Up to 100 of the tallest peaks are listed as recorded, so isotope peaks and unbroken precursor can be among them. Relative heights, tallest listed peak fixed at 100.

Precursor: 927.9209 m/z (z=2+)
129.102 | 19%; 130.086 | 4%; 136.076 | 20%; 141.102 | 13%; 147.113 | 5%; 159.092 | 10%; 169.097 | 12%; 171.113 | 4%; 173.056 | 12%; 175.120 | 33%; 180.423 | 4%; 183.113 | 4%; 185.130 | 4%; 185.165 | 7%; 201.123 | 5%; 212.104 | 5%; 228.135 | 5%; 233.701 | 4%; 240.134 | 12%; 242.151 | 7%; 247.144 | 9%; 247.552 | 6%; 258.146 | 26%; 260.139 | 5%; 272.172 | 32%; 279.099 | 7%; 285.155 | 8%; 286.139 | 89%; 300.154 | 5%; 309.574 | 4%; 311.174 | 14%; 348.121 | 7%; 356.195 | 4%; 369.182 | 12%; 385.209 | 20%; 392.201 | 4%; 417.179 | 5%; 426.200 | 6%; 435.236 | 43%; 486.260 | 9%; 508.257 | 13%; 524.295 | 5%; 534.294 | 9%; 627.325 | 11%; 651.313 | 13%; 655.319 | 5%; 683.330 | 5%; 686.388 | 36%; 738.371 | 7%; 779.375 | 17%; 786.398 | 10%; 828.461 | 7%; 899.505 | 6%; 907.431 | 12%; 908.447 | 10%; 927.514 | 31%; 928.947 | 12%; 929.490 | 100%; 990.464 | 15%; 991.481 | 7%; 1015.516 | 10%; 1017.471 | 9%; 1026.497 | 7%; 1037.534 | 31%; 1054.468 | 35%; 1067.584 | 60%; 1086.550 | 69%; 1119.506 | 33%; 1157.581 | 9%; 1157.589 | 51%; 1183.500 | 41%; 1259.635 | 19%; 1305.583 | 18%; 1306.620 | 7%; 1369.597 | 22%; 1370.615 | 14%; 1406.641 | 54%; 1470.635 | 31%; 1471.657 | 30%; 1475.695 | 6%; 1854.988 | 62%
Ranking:
1) N(+0.98)GLVTWEM(+15.99)QQTDYPR | 0.98
Mods: deamidation on N1 and oxidation on M8
Theoretical neutral mass: 1853.8254 Da
Mass error: +1.0 ppm
Share of listed intensity explained: 45%
Bonds covered: 13 of 14
Peak identities: {"136.076": "immonium Y", "159.092": "immonium W", "173.056": "b2", "175.120": "y1", "258.146": "a3", "272.172": "y2", "286.139": "b3", "385.209": "b4", "417.179": "internal TWE", "435.236": "y3", "486.260": "b5", "651.313": "y5", "655.319": "b6-NH3", "779.375": "y6", "907.431": "y7", "908.447": "y7 isotope", "990.464": "y8-CH4SO", "991.481": "y8-CH4SO isotope", "1054.468": "y8", "1119.506": "y9-CH4SO", "1183.500": "y9", "1305.583": "b11", "1369.597": "y10", "1370.615": "y10 isotope", "1406.641": "y11-CH4SO", "1470.635": "y11", "1471.657": "y11 isotope"}

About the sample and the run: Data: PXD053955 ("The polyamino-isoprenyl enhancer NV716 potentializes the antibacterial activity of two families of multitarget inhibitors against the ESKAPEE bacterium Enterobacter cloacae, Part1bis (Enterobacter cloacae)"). The analysed material came from Enterobacter cloacae. The protease here was trypsin. Spectra from Q Exactive Plus. Fragment m/z values are singly charged equivalents where a charge could be assigned, and as recorded otherwise.